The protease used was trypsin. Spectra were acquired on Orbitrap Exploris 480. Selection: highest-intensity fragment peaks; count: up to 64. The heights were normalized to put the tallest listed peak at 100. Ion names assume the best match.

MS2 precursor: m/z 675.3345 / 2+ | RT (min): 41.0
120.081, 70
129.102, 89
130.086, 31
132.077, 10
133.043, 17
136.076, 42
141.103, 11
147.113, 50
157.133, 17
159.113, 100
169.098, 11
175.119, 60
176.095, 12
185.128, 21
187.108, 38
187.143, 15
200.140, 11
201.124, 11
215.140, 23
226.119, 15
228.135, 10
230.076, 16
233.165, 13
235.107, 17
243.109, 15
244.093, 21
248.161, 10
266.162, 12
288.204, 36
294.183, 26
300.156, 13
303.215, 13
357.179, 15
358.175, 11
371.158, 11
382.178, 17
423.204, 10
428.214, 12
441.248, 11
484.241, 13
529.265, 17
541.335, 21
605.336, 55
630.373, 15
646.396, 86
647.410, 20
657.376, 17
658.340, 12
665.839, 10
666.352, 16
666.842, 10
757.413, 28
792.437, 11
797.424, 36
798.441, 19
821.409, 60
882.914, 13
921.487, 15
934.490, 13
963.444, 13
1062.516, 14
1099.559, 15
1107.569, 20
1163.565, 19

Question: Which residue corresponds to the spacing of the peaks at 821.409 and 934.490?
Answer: For a gap of 113.081, the match is leucine or isoleucine (L/I), with residue mass 113.084.

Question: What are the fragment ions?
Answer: 147.113 y1 +K, 248.161 y2 +T, 605.336 y5 +PM[Oxidation]L, 821.409 y7 +SE, 934.490 y8 +L, 1163.565 y10 +DN, 187.108 b2 +SV, 529.265 b5 +DNL, 129.102 y1-H2O, 130.086 y1-NH3, 541.335 y5-CH4SO, 757.413 y7-CH4SO, 1099.559 y10-CH4SO, 169.098 b2-H2O, 159.113 a2

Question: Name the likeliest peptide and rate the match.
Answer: SVDNLSEPM[Oxidation]LTK [0.99]

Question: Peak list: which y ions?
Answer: y1, y2, y5, y7, y8 and y10.